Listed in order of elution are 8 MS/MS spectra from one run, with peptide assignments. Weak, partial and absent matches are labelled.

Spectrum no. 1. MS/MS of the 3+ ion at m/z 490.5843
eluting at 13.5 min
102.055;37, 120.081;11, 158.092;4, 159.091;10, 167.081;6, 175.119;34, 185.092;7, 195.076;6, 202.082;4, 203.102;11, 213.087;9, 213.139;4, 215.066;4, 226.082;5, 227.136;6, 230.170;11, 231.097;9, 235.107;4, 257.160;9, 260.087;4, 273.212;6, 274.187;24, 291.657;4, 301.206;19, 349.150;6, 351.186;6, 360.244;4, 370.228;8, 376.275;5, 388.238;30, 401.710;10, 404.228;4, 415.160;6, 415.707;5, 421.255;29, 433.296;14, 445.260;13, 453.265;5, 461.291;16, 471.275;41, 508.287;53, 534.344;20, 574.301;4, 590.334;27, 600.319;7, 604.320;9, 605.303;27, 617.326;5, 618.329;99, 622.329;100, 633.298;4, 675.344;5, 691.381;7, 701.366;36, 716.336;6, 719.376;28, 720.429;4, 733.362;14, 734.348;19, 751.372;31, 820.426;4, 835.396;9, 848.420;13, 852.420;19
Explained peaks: 175.119 [y(1)]; 274.187 [y(2)]; 421.255 [y(3)]; 508.287 [y(4)]; 622.329 [y(5)]; 751.372 [y(6)]; 852.420 [y(7)]; 301.206 [b(1)]; 388.238 [b(2)]; 618.329 [b(4)]; 719.376 [b(5)]; 848.420 [b(6)]; 158.092 [y(1)-NH3]; 257.160 [y(2)-NH3]; 404.228 [y(3)-NH3]; 604.320 [y(5)-H2O]; 605.303 [y(5)-NH3]; 733.362 [y(6)-H2O]; 734.348 [y(6)-NH3]; 835.396 [y(7)-NH3]; 370.228 [b(2)-H2O]; 471.275 [b(3)-H2O]; 600.319 [b(4)-H2O]; 701.366 [b(5)-H2O]; 273.212 [a(1)]; 360.244 [a(2)]; 461.291 [a(3)]; 590.334 [a(4)]; 691.381 [a(5)]; 820.426 [a(6)]; 202.082 [int NS]; 203.102 [int TE-CO]; 213.087 [int TE-H2O]; 231.097 [int TE]; 235.107 [int SF]; 349.150 [int NSF]; 102.055 [imm. E]; 120.081 [imm. F]; 230.170 [cleaved tag]
Best match: [TMT6plex]-ASTETENSFVR
Confidence: confident, 99%
Bond coverage: 9 of 10
Source protein: Cytochrome c oxidase subunit 13, mitochondrial (CTHT_0011870, G0S103)
Termini: one end was not made by the enzyme
Residues the ladder does not order: T3-E4

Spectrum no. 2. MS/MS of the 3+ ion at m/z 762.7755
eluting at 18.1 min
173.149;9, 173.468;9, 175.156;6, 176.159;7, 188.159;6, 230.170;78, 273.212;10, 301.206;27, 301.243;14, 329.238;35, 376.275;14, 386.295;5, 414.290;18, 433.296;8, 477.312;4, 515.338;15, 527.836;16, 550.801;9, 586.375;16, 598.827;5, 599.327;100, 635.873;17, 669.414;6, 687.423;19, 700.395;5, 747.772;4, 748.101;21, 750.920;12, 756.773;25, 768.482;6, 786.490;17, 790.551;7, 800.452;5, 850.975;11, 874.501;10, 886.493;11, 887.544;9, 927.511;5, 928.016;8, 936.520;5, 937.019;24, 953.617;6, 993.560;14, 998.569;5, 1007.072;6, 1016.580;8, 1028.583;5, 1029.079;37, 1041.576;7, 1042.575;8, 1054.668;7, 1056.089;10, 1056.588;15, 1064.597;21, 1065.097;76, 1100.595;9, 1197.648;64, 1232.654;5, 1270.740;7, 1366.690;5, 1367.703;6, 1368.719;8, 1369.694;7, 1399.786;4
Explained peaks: no ion series assigned
Best match: no peptide assigned

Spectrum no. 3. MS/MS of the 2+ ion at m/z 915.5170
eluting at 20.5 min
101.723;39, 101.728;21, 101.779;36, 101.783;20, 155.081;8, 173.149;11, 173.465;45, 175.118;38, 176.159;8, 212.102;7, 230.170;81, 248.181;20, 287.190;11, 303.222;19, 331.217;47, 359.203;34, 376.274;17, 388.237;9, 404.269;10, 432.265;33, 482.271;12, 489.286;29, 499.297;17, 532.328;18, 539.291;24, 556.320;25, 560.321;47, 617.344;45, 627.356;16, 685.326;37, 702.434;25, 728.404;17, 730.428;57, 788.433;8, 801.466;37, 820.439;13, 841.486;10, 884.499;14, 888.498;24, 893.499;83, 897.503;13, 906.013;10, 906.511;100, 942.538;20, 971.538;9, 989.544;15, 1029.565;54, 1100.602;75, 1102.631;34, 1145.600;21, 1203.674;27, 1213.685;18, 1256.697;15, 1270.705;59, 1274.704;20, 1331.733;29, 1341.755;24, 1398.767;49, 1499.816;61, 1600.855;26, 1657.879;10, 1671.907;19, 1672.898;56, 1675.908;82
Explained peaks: 175.118 [y(1)]; 499.297 [y(5)]; 556.320 [y(6)]; 627.356 [y(7)]; 728.404 [y(8)]; 841.486 [y(9)]; 942.538 [y(10)]; 1029.565 [y(11)]; 1100.602 [y(12)]; 1213.685 [y(13)]; 1270.705 [y(14)]; 1341.755 [y(15)]; 1398.767 [y(16)]; 1499.816 [y(17)]; 331.217 [b(1)]; 432.265 [b(2)]; 489.286 [b(3)]; 560.321 [b(4)]; 617.344 [b(5)]; 730.428 [b(6)]; 801.466 [b(7)]; 888.498 [b(8)]; 989.544 [b(9)]; 1102.631 [b(10)]; 1203.674 [b(11)]; 1274.704 [b(12)]; 1331.733 [b(13)]; 482.271 [y(5)-NH3]; 539.291 [y(6)-NH3]; 971.538 [b(9)-H2O]; 1256.697 [b(12)-H2O]; 303.222 [a(1)]; 404.269 [a(2)]; 532.328 [a(4)]; 702.434 [a(6)]; 906.511 [prec-H2O++]; 155.081 [int GP]; 212.102 [int GPG]; 230.170 [cleaved tag]
Best match: [TMT6plex]-TTGAGIASTLTAGPGVAR
Confidence: confident, 99%
Bond coverage: 14 of 17
Source protein: Sm protein B (CTHT_0072980, G0SHQ3)
Residues the ladder does not order: P14-A17

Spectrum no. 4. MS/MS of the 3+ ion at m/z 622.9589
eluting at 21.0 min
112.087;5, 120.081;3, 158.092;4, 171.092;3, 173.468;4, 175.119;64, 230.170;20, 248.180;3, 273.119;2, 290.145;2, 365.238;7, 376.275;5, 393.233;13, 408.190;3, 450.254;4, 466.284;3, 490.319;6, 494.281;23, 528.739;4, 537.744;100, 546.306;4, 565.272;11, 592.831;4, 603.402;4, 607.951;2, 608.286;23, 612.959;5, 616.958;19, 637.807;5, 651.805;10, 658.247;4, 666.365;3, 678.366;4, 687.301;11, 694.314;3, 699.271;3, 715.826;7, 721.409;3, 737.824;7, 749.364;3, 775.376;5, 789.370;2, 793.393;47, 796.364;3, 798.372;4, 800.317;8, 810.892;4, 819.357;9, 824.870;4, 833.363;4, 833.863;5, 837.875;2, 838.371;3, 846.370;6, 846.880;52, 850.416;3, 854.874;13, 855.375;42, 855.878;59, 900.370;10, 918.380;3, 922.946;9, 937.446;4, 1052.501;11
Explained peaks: no ion series assigned
Best match: no peptide assigned

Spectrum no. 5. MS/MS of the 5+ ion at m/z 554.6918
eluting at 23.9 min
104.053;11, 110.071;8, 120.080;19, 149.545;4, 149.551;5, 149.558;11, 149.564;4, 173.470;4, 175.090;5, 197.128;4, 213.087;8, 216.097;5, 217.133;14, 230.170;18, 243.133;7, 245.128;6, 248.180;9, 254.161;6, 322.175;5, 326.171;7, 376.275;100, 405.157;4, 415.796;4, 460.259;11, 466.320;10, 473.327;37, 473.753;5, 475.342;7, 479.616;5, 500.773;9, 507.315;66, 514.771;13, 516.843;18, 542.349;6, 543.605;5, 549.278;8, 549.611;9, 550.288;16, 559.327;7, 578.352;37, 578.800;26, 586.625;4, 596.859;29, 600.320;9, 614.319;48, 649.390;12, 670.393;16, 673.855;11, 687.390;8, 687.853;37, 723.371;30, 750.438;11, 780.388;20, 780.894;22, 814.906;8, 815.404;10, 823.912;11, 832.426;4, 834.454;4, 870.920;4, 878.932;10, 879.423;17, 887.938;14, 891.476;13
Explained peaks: 376.275 [y(1)]; 507.315 [y(2)]; 254.161 [y(2)++]; 578.352 [y(3)]; 649.390 [y(4)]; 750.438 [y(5)]; 460.259 [b(2)]; 559.327 [b(3)]; 687.390 [b(4)]; 834.454 [b(5)]; 891.476 [b(6)]; 514.771 [b(7)++]; 550.288 [b(8)++]; 578.800 [b(9)++]; 614.319 [b(10)++]; 687.853 [b(11)++]; 723.371 [b(12)++]; 780.388 [b(13)++]; 823.912 [b(14)++]; 887.938 [b(15)++]; 814.906 [b(14)-H2O++]; 878.932 [b(15)-H2O++]; 879.423 [b(15)-NH3++]; 216.097 [int SQ]; 243.133 [int LE]; 104.053 [imm. M]; 110.071 [imm. H]; 120.080 [imm. F]; 230.170 [cleaved tag]; 780.894 [b(13)++ M+1]; 815.404 [b(14)-H2O++ M+1]
Best match: [TMT6plex]-TEVQFGHAGAFANSQLETAAMK[TMT6plex] with an M+3 precursor
Confidence: confident, 99%
Bond coverage: 19 of 21
Source protein: ATP citrate synthase (CTHT_0015950, G0S246)
Residues the ladder does not order: T1-E2, L16-E17

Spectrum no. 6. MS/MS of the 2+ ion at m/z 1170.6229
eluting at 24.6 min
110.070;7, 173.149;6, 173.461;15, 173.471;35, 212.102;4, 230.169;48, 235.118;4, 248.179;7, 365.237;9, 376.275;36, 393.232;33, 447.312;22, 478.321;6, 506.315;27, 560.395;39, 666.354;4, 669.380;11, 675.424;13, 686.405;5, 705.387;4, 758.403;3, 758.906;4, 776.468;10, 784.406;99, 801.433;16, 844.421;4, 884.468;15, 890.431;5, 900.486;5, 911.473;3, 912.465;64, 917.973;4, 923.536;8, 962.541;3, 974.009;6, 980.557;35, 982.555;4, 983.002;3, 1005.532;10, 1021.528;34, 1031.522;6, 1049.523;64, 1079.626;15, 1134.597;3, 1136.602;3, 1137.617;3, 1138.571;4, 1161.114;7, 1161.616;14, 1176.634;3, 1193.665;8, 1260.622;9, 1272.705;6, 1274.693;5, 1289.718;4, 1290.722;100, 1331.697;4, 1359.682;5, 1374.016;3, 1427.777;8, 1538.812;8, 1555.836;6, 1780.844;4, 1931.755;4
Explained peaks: 376.275 [y(1)]; 447.312 [y(2)]; 560.395 [y(3)]; 675.424 [y(4)]; 776.468 [y(5)]; 923.536 [y(6)]; 980.557 [y(7)]; 1079.626 [y(8)]; 1193.665 [y(9)]; 1290.722 [y(10)]; 1427.777 [y(11)]; 1555.836 [y(12)]; 974.009 [y(15)++]; 393.232 [b(1)]; 506.315 [b(2)]; 669.380 [b(3)]; 784.406 [b(4)]; 912.465 [b(5)]; 1049.523 [b(6)]; 1260.622 [b(8)]; 1359.682 [b(9)]; 890.431 [b(13)++]; 962.541 [y(7)-H2O]; 1176.634 [y(9)-NH3]; 1272.705 [y(10)-H2O]; 705.387 [y(11)-H2O++]; 1538.812 [y(12)-NH3]; 365.237 [a(1)]; 478.321 [a(2)]; 884.468 [a(5)]; 1021.528 [a(6)]; 1331.697 [a(9)]; 1161.114 [prec-H2O++]; 1161.616 [prec-NH3++]; 212.102 [int PN]; 235.118 [int HP]; 110.070 [imm. H]; 230.169 [cleaved tag]
Best match: [TMT6plex]-YIYDQHPNVGFTDLAK[TMT6plex] with an M+1 precursor
Confidence: confident, 99%
Bond coverage: 15 of 15
Source protein: glutamine--fructose-6-phosphate transaminase (isomerizing) (CTHT_0003740, G0RZP9)
Residues the ladder does not order: none

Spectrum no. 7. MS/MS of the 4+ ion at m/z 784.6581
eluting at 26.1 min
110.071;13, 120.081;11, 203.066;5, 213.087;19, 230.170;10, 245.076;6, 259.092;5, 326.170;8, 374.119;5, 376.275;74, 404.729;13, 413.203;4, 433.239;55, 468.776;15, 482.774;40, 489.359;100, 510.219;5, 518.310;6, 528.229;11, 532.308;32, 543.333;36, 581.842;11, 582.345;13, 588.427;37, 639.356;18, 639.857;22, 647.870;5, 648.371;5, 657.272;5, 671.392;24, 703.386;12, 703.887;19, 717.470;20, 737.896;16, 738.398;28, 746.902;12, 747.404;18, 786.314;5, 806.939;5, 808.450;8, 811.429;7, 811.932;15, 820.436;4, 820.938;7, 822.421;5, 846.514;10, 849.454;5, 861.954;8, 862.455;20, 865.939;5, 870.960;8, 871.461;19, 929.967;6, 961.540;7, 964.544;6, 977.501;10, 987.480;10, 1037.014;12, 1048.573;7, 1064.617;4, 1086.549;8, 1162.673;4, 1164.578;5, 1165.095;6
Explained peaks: 376.275 [y(1)]; 489.359 [y(2)]; 588.427 [y(3)]; 717.470 [y(4)]; 846.514 [y(5)]; 961.540 [y(6)]; 1048.573 [y(7)]; 822.421 [y(12)++]; 865.939 [y(13)++]; 929.967 [y(14)++]; 987.480 [y(15)++]; 1037.014 [y(16)++]; 1086.549 [y(17)++]; 543.333 [b(3)]; 671.392 [b(4)]; 808.450 [b(5)]; 404.729 [b(5)++]; 433.239 [b(6)++]; 964.544 [b(7)]; 482.774 [b(7)++]; 532.308 [b(8)++]; 1162.673 [b(9)]; 581.842 [b(9)++]; 639.356 [b(10)++]; 703.386 [b(11)++]; 746.902 [b(12)++]; 820.436 [b(13)++]; 870.960 [b(14)++]; 737.896 [b(12)-H2O++]; 811.429 [b(13)-H2O++]; 861.954 [b(14)-H2O++]; 203.066 [int SD]; 245.076 [int DE]; 259.092 [int EE]; 374.119 [int DEE]; 110.071 [imm. H]; 120.081 [imm. F]; 230.170 [cleaved tag]; 582.345 [b(9)++ M+1]; 639.857 [b(10)++ M+1]; 703.887 [b(11)++ M+1]; 738.398 [b(12)-H2O++ M+1]; 747.404 [b(12)++ M+1]; 820.938 [b(13)++ M+1]
Best match: [TMT6plex]-VVDQHGVVVDQSFTPDLSDEEVIK[TMT6plex], carrying a sodium ion in place of a proton (+21.982 Da) at an undetermined site
Confidence: fairly confident, 90%
Source protein: 2-oxoisovalerate dehydrogenase subunit alpha (CTHT_0043530, G0S8V2)

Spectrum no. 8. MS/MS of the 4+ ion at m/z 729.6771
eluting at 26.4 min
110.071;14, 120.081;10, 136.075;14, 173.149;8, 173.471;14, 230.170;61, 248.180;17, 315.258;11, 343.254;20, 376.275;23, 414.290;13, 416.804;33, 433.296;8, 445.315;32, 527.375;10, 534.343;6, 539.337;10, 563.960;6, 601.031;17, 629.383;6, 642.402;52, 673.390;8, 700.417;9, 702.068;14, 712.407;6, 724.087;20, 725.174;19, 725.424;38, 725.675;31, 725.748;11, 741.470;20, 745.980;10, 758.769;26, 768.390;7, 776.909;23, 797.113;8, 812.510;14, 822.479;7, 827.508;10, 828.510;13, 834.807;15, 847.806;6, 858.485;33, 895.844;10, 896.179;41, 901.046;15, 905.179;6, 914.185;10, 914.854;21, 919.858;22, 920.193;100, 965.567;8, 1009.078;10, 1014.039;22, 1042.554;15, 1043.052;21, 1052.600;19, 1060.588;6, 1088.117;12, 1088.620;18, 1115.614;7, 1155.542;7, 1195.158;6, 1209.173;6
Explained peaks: 376.275 [y(1)]; 416.804 [y(3)++]; 745.980 [y(6)++]; 827.508 [y(7)++]; 901.046 [y(8)++]; 601.031 [y(8)+++]; 965.567 [y(9)++]; 1009.078 [y(10)++]; 1052.600 [y(11)++]; 702.068 [y(11)+++]; 1088.117 [y(12)++]; 725.748 [y(12)+++]; 758.769 [y(13)+++]; 1195.158 [y(14)++]; 797.113 [y(14)+++]; 834.807 [y(15)+++]; 858.485 [y(16)+++]; 343.254 [b(1)]; 414.290 [b(2)]; 527.375 [b(3)]; 642.402 [b(4)]; 741.470 [b(5)]; 812.510 [b(6)]; 1115.614 [b(9)]; 1042.554 [b(14)++]; 315.258 [a(1)]; 725.174 [prec-H2O++++]; 725.424 [prec-NH3++++]; 629.383 [int D[Carbamidomethyl]VK[TMT6plex]]; 120.081 [imm. F]; 136.075 [imm. Y]; 230.170 [cleaved tag]; 725.675 [prec-NH3++++ M+1]; 1043.052 [b(14)++ M+1]; 1088.620 [y(12)++ M+1]
Best match: [TMT6plex]-IALDVASSEFYK[TMT6plex]ED[Carbamidomethyl]VK[TMT6plex]K[TMT6plex]
Confidence: tentative, 40%
Not ruled out: [TMT6plex]-IALDVASSEFYK[TMT6plex]E[Carbamidomethyl]DVK[TMT6plex]K[TMT6plex] (doubtful, 30%)
Localization is not certain.

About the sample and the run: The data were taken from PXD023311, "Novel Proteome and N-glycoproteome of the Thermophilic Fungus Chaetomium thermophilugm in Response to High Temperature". Sample source (organism): Thermochaetoides thermophila. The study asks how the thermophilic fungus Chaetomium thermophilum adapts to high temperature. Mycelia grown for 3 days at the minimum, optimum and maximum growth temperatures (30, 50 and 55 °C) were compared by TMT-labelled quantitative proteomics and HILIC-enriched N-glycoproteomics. Sample details: strain: CGMCC 3.17990; material: mycelium; medium: CCM medium; time: 3 days growth; temperature: 30, 50 and 55 °C mixed in one TMT set; fraction: 6. Proteins were proteolysed with trypsin. Measured on Q Exactive Plus (HCD).